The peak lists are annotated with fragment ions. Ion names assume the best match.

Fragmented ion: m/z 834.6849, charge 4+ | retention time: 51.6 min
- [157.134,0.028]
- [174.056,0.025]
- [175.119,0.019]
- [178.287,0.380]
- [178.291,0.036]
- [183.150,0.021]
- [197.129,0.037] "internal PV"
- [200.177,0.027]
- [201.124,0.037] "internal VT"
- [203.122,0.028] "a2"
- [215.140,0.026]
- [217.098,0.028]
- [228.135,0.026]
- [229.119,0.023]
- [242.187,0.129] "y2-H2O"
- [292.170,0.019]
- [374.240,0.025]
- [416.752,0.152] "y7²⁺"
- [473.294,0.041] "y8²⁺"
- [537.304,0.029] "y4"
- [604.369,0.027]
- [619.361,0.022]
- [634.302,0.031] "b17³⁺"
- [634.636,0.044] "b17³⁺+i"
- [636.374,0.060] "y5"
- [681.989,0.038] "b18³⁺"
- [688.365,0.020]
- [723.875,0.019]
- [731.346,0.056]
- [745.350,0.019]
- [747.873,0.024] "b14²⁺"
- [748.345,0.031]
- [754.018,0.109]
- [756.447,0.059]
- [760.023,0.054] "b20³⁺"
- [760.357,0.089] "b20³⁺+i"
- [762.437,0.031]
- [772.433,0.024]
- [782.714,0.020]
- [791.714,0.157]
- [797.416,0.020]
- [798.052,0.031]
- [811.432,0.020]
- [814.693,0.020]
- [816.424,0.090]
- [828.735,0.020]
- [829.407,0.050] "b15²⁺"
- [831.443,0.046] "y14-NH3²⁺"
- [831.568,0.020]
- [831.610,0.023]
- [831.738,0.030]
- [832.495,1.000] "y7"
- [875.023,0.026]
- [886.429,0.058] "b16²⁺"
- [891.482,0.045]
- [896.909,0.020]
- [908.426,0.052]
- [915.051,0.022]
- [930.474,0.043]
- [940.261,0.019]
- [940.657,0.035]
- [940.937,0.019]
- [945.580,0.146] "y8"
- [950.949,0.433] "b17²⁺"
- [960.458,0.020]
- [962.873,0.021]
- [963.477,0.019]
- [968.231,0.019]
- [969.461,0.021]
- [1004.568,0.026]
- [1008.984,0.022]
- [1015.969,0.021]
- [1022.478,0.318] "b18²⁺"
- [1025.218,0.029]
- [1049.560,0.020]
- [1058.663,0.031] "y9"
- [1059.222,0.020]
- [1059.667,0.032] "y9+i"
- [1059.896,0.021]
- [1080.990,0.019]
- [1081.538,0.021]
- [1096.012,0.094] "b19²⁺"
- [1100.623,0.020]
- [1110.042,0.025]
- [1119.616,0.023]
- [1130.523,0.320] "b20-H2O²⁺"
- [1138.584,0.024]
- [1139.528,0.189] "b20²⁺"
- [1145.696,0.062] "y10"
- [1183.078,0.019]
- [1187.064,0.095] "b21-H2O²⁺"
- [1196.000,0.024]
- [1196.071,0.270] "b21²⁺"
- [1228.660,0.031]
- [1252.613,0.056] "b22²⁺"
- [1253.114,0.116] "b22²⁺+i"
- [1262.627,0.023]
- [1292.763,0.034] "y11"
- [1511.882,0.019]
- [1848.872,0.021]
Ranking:
- VMVTSHLGRPTEGEYNEE(+14.02)FSLLPVVNYLK, very low, 35%
Observed mass: 3334.710 Da

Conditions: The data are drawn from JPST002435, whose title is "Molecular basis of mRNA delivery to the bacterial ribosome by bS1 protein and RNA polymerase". The biological material was derived from Escherichia coli. The sample: fraction: peptide SEC fraction 5. Protein cleavage by trypsin. Acquired on Orbitrap Fusion Lumos with HCD.